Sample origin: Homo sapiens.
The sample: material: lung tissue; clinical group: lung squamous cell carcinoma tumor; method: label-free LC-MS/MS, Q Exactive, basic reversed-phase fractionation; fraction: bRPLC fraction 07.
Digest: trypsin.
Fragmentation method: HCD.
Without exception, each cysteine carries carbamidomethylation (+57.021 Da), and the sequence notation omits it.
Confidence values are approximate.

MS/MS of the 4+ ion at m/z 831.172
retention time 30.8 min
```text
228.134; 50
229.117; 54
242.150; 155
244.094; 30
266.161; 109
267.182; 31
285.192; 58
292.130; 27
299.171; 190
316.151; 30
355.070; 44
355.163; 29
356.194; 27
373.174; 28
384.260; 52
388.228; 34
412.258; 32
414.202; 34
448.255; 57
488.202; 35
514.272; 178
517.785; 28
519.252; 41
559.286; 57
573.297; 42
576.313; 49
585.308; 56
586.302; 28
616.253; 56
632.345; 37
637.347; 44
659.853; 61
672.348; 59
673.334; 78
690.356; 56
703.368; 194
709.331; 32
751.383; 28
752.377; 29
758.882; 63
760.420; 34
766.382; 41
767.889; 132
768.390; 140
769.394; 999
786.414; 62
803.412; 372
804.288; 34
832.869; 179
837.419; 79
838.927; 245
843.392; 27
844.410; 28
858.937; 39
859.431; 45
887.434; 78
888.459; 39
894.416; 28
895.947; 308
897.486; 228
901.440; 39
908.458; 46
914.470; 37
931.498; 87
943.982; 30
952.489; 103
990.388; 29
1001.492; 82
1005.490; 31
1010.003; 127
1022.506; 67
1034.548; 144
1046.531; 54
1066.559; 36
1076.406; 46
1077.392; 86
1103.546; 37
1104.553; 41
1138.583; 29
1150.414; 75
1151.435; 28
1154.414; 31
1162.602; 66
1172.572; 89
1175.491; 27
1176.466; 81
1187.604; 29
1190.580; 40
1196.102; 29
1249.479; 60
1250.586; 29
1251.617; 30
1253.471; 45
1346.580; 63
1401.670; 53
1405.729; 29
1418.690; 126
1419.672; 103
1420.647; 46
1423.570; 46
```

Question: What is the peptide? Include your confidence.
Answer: [+43.0058]-KIYQNIQDGSLDLNAAESGVQHKPSAPQGGR (99%)

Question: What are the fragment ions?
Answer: 228.134 -> int NI | 229.117 -> int LD | 242.150 -> int IQ | 244.094 -> int QD | 266.161 -> int HK | 267.182 -> b2-H2O | 285.192 -> b2 | 292.130 -> int YQ | 299.171 -> int LNA | 316.151 -> int SLD | 356.194 -> int QNI | 373.174 -> int DGSL | 448.255 -> b3 | 514.272 -> y5 | 519.252 -> int IYQN | 559.286 -> b4-NH3 | 573.297 -> y11-NH3++ | 576.313 -> b4 | 585.308 -> y6 | 659.853 -> y13++ | 672.348 -> y7 | 673.334 -> b5-NH3 | 690.356 -> b5 | 703.368 -> y14++ | 751.383 -> y8-H2O | 758.882 -> y15-H2O++ | 767.889 -> y15++ | 768.390 -> y15++ M+1 | 769.394 -> y8 | 786.414 -> b6-NH3 | 803.412 -> y16++ | 838.927 -> y17++ | 858.937 -> b15++ | 859.431 -> b15++ M+1 | 887.434 -> y18-NH3++ | 895.947 -> y18++ | 897.486 -> y9 | 914.470 -> b7-NH3 | 931.498 -> b7 | 943.982 -> y19-NH3++ | 952.489 -> y19++ | 1001.492 -> y20-NH3++ | 1010.003 -> y20++ | 1034.548 -> y10 | 1046.531 -> b8 | 1103.546 -> b9 | 1104.553 -> b9 M+1 | 1162.602 -> y11 | 1172.572 -> b10-H2O | 1190.580 -> b10 | 1401.670 -> b12-NH3 | 1405.729 -> y14 | 1418.690 -> b12

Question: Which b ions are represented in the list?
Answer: b2, b3, b4, b5, b7, b8, b9, b10, b12 and b15.

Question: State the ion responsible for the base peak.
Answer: Peak m/z 769.394 -> y8: the last 8 residues (PSAPQGGR), charge 1+.

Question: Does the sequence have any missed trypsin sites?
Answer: n = 1; after K1.

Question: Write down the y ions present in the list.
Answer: y5, y6, y7, y8, y9, y10, y11, y13, y14, y15, y16, y17, y18, y19 and y20.